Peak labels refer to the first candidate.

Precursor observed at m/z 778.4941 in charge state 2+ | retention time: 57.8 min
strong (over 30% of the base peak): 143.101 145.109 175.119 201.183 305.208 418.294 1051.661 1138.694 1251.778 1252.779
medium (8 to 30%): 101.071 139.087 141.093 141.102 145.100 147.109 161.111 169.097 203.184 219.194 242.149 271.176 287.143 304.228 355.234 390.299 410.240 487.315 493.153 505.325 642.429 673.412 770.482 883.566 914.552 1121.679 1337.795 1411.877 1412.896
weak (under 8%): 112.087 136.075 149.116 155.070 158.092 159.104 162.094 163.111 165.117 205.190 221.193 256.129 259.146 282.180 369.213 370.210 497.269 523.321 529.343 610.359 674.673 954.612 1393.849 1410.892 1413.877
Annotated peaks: 418.294 (b1) | 1138.694 (y10) | 1252.779 (b9-NH3 iso1) | 1251.778 (b9-NH3) | 1051.661 (y9) | 175.119 (y1) | 305.208 (intact tag) | 390.299 (a1) | 505.325 (b2) | 242.149 (int LQ) | 487.315 (b2-H2O) | 410.240 (int PALQ) | 141.102 (int PA-CO) | 101.071 (Q immonium) | 883.566 (y7) | 642.429 (y5) | 169.097 (int PA) | 770.482 (y6) | 1121.679 (y10-NH3) | 914.552 (b6) | 673.412 (b4) | 271.176 (y2-NH3) | 355.234 (int LQL) | 282.180 (int PAL) | 158.092 (y1-NH3) | 523.321 (int PALQL) | 369.213 (int SPAL) | 529.343 (y4) | 256.129 (int SPA) | 954.612 (y8) | 112.087 (R-NH3 immonium)
Best candidate: [+304.2054]-ISPALQLQLLR (confidence 99%)
Chemical formula: C64[13C]7H126N19[15N]O18 | Calculated monoisotopic mass: 1554.9764 Da | Share of listed intensity explained: 63% | Backbone bonds with an ion: 8 of 10 | From protein: Accessory gland protein Acp36DE (Acp36DE, Q9V3R1) | Protein positions: 178-188 | Species: Drosophila melanogaster | Measured neutral mass: 1554.974 Da | Residues whose order the peaks leave open: Q8-L10

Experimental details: Species sampled: Drosophila melanogaster. Conditions of this sample: material: male reproductive system (testis, accessory gland, ejaculatory duct, ejaculatory bulb); extract: TiO2 phosphopeptide enrichment; mixed conditions: Wolbachia wMel-infected and uninfected males, 3 replicates each. Digestion enzyme: trypsin. Fragmentation: HCD; instrument: Q Exactive HF.